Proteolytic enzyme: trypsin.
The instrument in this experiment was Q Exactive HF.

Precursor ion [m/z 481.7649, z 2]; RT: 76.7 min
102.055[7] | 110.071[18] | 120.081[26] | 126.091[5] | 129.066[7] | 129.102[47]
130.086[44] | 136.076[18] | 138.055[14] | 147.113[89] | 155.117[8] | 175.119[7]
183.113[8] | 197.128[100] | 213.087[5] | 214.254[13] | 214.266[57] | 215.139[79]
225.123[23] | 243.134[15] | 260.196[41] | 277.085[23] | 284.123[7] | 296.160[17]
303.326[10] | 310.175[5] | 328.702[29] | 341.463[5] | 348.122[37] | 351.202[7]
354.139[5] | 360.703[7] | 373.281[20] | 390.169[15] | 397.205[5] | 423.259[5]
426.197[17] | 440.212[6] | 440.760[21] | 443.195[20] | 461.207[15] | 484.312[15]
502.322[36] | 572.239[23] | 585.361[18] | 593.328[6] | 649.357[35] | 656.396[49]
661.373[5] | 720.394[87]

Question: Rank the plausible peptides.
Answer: ELAM[Oxidation]EILK, 0.99

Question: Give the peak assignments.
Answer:
147.113	y1
720.394	y6
215.139	a2
656.396	y6-CH4SO
129.102	y1-H2O
130.086	y1-NH3
260.196	y2
348.122	int(AM[Oxidation]E)
502.322	y4
649.357	y5
328.702	y6-CH4SO^2
225.123	b2-H2O
572.239	b5-H2O
277.085	int(M[Oxidation]E)
373.281	y3
443.195	b4-H2O
585.361	y5-CH4SO
296.160	b3-H2O
243.134	b2
461.207	b4
484.312	y4-H2O
390.169	int(M[Oxidation]EI)
102.055	a1
360.703	y6^2
397.205	b4-CH4SO

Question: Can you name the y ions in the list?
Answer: y1, y2, y3, y4, y5 and y6.

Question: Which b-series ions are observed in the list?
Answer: b2 and b4.

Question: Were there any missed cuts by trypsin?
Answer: None.

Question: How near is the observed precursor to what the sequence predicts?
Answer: A theoretical m/z of 481.7650 puts the error at -0.2 ppm.